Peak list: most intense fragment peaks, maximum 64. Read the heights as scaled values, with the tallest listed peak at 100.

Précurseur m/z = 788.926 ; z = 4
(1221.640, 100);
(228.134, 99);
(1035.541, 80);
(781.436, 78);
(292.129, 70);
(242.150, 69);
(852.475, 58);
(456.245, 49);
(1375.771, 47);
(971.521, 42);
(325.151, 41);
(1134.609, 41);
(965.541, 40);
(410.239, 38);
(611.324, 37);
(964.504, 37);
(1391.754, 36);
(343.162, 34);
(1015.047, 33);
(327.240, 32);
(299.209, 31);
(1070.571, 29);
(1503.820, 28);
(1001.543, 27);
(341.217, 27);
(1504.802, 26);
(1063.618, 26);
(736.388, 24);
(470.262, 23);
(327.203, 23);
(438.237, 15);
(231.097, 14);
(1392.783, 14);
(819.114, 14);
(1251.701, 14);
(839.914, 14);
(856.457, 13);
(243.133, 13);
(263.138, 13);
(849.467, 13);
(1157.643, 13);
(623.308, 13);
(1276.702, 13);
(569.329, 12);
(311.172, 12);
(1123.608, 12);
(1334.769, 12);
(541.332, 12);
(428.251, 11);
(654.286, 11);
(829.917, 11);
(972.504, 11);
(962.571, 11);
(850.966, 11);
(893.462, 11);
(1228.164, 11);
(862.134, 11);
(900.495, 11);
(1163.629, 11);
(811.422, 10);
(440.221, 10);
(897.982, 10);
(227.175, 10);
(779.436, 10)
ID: VGAVLEQ[Deamidated]GQLQNTLHAQLQSALAGLGHEIR
Confidence: 0.35
Alternative assignments: VGAVLEQGQ[Deamidated]LQNTLHAQLQSALAGLGHEIR (0.15); VGAVLEQGQLQNTLHAQLQSALAGLGHEIR isolated at M+1 (0.15); VGAVLEQGQLQ[Deamidated]NTLHAQLQSALAGLGHEIR (0.15)
Organism: Homo sapiens
Fragment assignments for the first candidate: y5 611.324; y7 781.436; y8 852.475; y9 965.541; y11 1123.608; y12 1251.701; y16(2+) 850.966; y19(2+) 1015.047; y23(2+) 1228.164; y23(3+) 819.114; y24(3+) 862.134; b3 228.134; b4 327.203; b6 569.329; y20-NH3(2+) 1070.571; a4 299.209; a6 541.332; int(LAG) 242.150; int(GAVL) 341.217

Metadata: In terms of species, the sample is from Homo sapiens. Sample details: material: lung tissue; clinical group: lung adenocarcinoma tumor; method: nanoLC-MS/MS, Q Exactive Plus, data-dependent, label-free. enzyme=trypsin. Acquired with HCD fragmentation.